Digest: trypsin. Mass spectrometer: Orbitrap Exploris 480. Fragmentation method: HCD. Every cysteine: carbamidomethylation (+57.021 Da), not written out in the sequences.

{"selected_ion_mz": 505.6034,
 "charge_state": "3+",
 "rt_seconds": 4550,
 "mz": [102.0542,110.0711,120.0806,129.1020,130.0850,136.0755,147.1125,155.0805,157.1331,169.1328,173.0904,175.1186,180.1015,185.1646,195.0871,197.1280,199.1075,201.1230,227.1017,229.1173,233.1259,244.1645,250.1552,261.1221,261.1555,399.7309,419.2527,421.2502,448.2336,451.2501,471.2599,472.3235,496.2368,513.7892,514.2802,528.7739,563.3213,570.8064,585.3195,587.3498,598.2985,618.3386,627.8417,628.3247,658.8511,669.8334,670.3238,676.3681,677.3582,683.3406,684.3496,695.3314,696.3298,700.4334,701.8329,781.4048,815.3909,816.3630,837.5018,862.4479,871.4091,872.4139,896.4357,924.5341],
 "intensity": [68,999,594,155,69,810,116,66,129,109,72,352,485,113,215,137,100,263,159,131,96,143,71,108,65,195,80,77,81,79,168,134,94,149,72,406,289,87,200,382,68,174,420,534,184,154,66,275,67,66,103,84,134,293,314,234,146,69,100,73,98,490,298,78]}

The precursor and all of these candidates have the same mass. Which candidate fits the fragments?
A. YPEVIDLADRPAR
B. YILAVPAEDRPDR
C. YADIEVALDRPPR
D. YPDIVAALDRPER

Option A. For the b and y ions, the match counts are 8 for A, 2 for B, 2 for C and 5 for D.

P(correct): 99%
Peak annotations:
| m/z | ion |
|---|---|
| 102.0542 | imm E |
| 136.0755 | imm Y |
| 175.1186 | y1 |
| 233.1259 | a2 |
| 250.1552 | y4^2 |
| 261.1221 | b2 |
| 399.7309 | y7^2 |
| 451.2501 | y12^3 |
| 513.7892 | y9^2 |
| 563.3213 | y10^2 |
| 627.8417 | y11^2 |
| 676.3681 | y12^2 |